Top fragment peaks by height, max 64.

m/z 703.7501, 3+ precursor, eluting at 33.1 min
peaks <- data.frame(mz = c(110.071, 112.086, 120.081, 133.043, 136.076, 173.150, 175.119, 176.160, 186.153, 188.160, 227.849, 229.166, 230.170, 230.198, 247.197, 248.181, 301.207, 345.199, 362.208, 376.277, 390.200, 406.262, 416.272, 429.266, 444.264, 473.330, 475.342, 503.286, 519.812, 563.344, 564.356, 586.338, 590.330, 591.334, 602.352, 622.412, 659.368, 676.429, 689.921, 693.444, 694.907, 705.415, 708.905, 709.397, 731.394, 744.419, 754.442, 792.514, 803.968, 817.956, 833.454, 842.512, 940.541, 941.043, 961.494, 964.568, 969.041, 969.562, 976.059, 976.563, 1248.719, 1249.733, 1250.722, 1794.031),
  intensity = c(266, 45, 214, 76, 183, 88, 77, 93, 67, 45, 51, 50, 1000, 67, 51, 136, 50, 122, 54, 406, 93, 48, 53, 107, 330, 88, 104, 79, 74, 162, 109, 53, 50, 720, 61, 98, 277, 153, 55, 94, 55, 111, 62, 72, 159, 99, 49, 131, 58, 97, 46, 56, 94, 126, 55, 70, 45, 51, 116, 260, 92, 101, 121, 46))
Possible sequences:
1. [TMT6plex]-C[Carbamidomethyl]LVEK[TMT6plex]GD[Carbamidomethyl]VAFVK[TMT6plex] 85%
Modified residues: a TMT 6/10/11-plex tag on the N-terminus, carbamidomethylation on C1, a TMT 6/10/11-plex tag on K5, carbamidomethylation on D7 and a TMT 6/10/11-plex tag on K12; Calculated mass: 2108.2272 Da
Fragment ions:
y1: 376.277
y2: 475.342
y3: 622.412
y4: 693.444
y5: 792.514
y6: 964.568
y8++: 689.921
y9++: 754.442
y10++: 803.968
b1: 390.200
b2: 503.286
b3: 602.352
b4: 731.394
b7++: 659.368
b8++: 708.905
b9++: 744.419
b10++: 817.956
y4-NH3: 676.429
a1: 362.208
imm. F: 120.081
imm. C(cam): 133.043
intact tag: 230.170

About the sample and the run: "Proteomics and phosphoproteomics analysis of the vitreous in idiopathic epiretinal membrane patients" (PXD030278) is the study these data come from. The sample was sourced from Homo sapiens. Sample conditions: material: vitreous humor. Digestion enzyme: trypsin. For these measurements the instrument was Orbitrap Exploris 480 and fragmentation was done by HCD.